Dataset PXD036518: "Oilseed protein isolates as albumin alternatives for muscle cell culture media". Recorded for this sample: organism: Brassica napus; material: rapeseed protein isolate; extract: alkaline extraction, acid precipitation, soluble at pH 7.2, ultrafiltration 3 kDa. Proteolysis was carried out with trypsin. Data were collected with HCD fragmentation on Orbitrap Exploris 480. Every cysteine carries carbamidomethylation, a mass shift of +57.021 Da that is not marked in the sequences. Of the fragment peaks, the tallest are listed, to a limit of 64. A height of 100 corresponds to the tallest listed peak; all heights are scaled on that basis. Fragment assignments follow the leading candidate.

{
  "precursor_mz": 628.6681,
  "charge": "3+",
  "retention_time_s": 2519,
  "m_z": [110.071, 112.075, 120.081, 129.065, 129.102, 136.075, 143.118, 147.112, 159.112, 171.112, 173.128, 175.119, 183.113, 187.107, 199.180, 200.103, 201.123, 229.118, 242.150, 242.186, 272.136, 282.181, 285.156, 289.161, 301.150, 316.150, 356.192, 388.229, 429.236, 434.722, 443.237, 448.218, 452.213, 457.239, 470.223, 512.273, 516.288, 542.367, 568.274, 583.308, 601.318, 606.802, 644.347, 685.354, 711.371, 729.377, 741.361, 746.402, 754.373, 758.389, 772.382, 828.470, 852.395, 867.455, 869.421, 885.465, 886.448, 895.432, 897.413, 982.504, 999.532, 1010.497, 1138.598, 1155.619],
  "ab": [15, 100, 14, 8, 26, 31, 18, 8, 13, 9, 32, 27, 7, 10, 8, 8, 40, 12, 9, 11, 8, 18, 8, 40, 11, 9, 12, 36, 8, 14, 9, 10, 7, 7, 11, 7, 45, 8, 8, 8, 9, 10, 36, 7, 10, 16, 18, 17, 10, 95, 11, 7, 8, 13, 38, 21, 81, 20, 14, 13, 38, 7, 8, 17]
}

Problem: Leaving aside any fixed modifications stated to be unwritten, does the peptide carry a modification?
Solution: Yes (formylation on K8).

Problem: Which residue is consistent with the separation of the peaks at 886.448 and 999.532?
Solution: Taking the difference yields 113.084, in agreement with leucine or isoleucine (L/I), residue mass 113.084.

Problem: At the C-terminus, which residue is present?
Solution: R (arginine).

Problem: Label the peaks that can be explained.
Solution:
175.119: y1
289.161: y2
388.229: y3
516.288: y4
644.347: y5
758.389: y6
886.448: y7
999.532: y8
1155.619: y9
201.123: b2
429.236: b4
601.318: b6
729.377: b7
885.465: b8
443.237: b8++
272.136: y2-NH3
741.361: y6-NH3
869.421: y7-NH3
982.504: y8-NH3
1138.598: y9-NH3
183.113: b2-H2O
282.181: b3-H2O
512.273: b5-H2O
583.308: b6-H2O
711.371: b7-H2O
867.455: b8-H2O
434.722: b8-NH3++
173.128: a2
159.112: int(SV-CO)
187.107: int(SV)
200.103: int(AQ)
229.118: int(VE)
242.150: int(LQ)
285.156: int(QK(+27.99))
301.150: int(TAQ)
316.150: int(SVE)
356.192: int(AQK(+27.99))
457.239: int(TAQK(+27.99))

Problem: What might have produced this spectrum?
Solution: ISVETAQK(+27.99)LQNQQVNR (0.90)

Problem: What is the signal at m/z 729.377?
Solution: m/z 729.377 corresponds to b7, i.e. the first 7 residues (ISVETAQ), charge 1+.

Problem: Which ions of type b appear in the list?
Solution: b2, b4, b6, b7 and b8.

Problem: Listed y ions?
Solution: y1, y2, y3, y4, y5, y6, y7, y8 and y9.